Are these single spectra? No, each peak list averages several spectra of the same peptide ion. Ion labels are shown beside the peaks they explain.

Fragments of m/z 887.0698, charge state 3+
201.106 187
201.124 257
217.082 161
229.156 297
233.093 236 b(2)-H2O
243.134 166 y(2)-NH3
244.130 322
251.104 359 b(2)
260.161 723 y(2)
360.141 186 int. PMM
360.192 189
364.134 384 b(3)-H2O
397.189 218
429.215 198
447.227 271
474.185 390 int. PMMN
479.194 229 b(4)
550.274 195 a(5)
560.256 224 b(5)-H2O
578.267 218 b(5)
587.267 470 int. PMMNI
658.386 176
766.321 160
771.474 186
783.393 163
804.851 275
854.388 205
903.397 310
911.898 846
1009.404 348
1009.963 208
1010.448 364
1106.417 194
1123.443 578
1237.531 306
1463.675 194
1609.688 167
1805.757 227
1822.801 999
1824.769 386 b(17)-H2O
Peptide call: YSMPVPMMNIINGGEHADNNVDIQ
Confidence: toss-up, 60%

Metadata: In terms of species, the sample is from Escherichia coli. The fragments were produced by HCD.